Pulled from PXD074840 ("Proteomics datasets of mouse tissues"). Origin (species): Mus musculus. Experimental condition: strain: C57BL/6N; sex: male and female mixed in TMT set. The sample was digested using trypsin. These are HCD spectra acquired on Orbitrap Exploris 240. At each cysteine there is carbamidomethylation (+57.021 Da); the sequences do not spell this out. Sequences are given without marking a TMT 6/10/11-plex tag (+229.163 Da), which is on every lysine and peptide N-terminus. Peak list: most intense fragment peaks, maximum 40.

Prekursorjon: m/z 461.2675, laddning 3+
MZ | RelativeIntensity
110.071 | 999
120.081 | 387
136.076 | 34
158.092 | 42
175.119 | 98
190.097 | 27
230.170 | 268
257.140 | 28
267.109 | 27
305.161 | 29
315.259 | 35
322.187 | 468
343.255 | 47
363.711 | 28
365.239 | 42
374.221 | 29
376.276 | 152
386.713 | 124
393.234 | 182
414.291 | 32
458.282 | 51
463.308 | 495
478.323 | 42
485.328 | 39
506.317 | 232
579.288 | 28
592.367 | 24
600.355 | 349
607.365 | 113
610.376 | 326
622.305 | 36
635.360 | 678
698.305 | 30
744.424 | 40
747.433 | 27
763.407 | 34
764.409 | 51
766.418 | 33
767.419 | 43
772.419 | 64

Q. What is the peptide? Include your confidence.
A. YIEHFSK (very high)

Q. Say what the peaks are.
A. 110.071: Imm-H; 120.081: Imm-F; 136.076: Imm-Y; 230.170: intact tag; 267.109: int. EH; 365.239: a(1); 374.221: y(4)++; 376.276: y(1); 386.713: b(4)++; 393.234: b(1); 463.308: y(2); 478.323: a(2); 506.317: b(2); 592.367: y(3)-H2O; 607.365: a(3); 610.376: y(3); 635.360: b(3); 744.424: a(4); 747.433: y(4); 772.419: b(4)

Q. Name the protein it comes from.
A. [Pyruvate dehydrogenase (acetyl-transferring)] kinase isozyme 2, mitochondrial (Pdk2, Q9JK42), residues 19 to 25.

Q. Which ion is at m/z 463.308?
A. m/z 463.308 is identified as y(2), representing the last 2 residues (SK), charge 1+.

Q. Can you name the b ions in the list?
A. b1, b2, b3 and b4.